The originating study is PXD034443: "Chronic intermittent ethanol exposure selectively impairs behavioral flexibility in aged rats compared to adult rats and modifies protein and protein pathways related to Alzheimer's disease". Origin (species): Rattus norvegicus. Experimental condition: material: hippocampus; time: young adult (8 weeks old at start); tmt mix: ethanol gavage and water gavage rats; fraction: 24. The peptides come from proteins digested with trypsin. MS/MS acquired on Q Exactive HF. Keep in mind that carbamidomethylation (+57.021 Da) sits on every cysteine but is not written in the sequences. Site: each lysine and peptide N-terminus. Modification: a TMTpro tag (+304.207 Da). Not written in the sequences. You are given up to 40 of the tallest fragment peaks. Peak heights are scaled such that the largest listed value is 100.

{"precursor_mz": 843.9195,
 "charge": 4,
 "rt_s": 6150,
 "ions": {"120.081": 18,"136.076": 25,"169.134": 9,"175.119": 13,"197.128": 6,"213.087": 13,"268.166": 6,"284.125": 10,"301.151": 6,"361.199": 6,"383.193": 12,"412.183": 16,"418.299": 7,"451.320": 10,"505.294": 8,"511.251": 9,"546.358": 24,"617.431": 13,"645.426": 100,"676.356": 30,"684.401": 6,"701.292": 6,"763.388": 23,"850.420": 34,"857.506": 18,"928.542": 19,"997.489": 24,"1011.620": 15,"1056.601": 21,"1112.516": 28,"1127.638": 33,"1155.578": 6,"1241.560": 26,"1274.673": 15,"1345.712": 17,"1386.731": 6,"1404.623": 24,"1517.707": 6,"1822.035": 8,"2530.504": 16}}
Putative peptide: LAGVPDAQAM[+15.9949]APVADQLYEDFSSPFAWR
Confidence: 99%
Modified residues: oxidation on M10 | Backbone bonds with an ion: 19 of 27 | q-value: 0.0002 | From protein: Haloacid dehalogenase-like hydrolase domain-containing protein 3 (Hdhd3, A6J7V3) | Protein's organism: Rattus norvegicus
Assignments:
- imm(F), 120.081
- imm(Y), 136.076
- int(VP-CO), 169.134
- y1, 175.119
- int(VP), 197.128
- int(PD), 213.087
- int(APV), 268.166
- int(PDA), 284.125
- y2, 361.199
- int(VPDA), 383.193
- int(PDAQ), 412.183
- b1, 418.299
- int(PVADQ), 511.251
- b3, 546.358
- a4, 617.431
- b4, 645.426
- y5, 676.356
- y6, 763.388
- y7, 850.420
- b6, 857.506
- b7, 928.542
- y8, 997.489
- b8, 1056.601
- y9, 1112.516
- b9, 1127.638
- y10, 1241.560
- b10, 1274.673
- b11, 1345.712
- y11, 1404.623
- y12, 1517.707